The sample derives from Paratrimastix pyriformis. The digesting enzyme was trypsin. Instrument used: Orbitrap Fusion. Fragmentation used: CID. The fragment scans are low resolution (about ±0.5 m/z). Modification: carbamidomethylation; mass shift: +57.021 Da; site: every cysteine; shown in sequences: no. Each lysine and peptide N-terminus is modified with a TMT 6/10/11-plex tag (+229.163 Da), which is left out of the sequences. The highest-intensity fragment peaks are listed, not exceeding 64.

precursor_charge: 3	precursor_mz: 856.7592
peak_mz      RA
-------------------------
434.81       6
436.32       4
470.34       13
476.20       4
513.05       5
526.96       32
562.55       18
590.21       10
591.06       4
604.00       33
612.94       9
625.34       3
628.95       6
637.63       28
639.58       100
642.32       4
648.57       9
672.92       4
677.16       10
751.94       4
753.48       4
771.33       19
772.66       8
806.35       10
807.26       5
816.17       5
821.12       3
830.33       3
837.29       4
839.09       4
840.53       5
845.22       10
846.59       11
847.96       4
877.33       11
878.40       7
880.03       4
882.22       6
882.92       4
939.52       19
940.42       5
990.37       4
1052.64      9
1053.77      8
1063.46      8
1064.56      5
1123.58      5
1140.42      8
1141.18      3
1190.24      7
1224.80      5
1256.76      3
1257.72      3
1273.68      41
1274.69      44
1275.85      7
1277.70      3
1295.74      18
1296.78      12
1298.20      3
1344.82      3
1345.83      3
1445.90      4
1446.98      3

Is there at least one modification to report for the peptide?
No.

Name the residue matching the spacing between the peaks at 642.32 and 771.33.
Difference 129.01, in line with glutamate (E) (residue mass 129.04).

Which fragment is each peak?
470.34 b7++, 476.20 y3, 526.96 b8++, 562.55 b9++, 590.21 y4, 591.06 y4 isotope, 604.00 b10-H2O++, 612.94 b10++, 637.63 y10++, 639.58 b11-H2O++, 642.32 b4, 648.57 b11++, 672.92 y11++, 677.16 y5, 771.33 b5, 806.35 y6, 807.26 y6 isotope, 846.59 b14++, 877.33 y7, 878.40 y7 isotope, 882.22 b15++, 939.52 b7, 940.42 b7 isotope, 1052.64 b8, 1053.77 b8 isotope, 1063.46 y8, 1064.56 y8 isotope, 1123.58 b9, 1224.80 b10, 1273.68 y10, 1277.70 b11-H2O, 1295.74 b11, 1296.78 b11 isotope, 1344.82 y11, 1345.83 y11 isotope

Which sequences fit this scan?
DPAEEPAIATAPLWAESNWDR 99%

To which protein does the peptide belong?
Nicastrin (PAPYR_5294, A0ABQ8UHS9), residues 578 to 598.

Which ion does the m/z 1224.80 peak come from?
The peak at m/z 1224.80 is the ion b10, which here means the first 10 residues (DPAEEPAIAT), charge 1+.